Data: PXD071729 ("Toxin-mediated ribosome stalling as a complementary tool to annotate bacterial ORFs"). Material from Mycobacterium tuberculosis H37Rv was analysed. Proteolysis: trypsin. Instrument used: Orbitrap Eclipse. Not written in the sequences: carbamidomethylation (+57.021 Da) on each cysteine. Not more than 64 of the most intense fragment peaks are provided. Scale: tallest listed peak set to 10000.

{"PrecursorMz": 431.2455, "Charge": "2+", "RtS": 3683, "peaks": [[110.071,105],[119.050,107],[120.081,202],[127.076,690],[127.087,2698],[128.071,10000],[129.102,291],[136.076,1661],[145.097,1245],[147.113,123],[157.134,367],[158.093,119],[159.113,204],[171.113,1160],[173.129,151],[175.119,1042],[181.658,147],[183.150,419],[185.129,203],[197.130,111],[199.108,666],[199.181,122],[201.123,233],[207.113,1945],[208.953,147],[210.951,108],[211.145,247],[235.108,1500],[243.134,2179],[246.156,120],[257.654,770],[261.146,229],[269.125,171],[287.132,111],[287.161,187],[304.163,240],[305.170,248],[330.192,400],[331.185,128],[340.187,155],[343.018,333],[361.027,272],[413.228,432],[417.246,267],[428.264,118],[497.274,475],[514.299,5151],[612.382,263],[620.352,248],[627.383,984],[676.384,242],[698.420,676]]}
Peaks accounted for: y1 = 175.12; y2 = 304.16; y3 = 417.25; y4 = 514.30; y4^2 = 257.65; y5 = 627.38; y6 = 698.42; b2 = 235.11; y1-NH3 = 158.09; y4-NH3 = 497.27; a2 = 207.11; internal PIE = 340.19; immonium Y = 136.08
Peptide call: YAIPIER
Conf.: firm
Formula: C40H64N10O11
Monoisotopic mass: 860.4756 Da
Explained intensity: 37%
Bond coverage: 6 of 6